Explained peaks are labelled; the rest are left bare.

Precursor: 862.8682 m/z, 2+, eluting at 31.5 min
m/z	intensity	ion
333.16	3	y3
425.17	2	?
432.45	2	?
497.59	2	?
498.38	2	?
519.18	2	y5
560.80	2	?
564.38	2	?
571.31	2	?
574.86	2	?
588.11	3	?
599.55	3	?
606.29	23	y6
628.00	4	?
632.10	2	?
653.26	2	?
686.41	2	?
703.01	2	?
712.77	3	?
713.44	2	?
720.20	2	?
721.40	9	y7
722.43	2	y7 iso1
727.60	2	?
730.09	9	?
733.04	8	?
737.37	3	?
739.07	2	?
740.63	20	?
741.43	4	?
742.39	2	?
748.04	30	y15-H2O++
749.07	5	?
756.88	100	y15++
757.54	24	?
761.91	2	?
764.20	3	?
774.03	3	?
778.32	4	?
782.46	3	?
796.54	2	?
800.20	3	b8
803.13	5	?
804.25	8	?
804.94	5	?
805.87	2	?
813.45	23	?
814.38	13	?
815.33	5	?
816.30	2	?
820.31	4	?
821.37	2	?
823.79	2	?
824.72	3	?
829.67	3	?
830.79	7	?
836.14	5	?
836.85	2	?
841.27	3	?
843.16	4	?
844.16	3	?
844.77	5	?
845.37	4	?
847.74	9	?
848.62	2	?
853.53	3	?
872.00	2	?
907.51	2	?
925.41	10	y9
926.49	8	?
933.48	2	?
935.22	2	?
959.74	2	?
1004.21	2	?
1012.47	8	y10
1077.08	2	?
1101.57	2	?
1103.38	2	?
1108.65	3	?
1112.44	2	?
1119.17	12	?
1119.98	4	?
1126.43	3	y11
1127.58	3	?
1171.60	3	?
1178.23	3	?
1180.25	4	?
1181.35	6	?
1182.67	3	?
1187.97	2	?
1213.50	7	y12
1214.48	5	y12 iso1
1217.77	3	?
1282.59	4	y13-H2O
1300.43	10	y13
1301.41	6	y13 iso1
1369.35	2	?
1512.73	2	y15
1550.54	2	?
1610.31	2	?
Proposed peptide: PDPDSSNSGFDSSVASR - 99%
Mods: none
Molecular formula: C69H105N21O31
Intensity explained: 41%
Bond coverage: 10 of 16
From protein: CCR4-NOT transcription complex subunit 11 (Cnot11, Q9CWN7)
Location: 242-258
Protein's organism: Mus musculus
Termini: one end was not made by the enzyme
Residues the ladder does not order: P1-D2, P3-D4, G9-F10, S13-V14, A15-R17

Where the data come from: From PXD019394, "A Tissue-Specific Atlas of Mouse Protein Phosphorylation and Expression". This one is from Mus musculus. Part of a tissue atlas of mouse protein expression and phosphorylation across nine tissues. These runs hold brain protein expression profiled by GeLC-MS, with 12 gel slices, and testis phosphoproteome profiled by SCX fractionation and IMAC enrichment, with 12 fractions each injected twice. The sample: run type: fraction series; material: testis; extract: phosphopeptides, SCX-IMAC enrichment; fraction: 6. The sample was digested using trypsin. The measurements used LTQ Orbitrap as the mass spectrometer and CID for fragmentation. The fragment scans are low resolution (about ±0.5 m/z).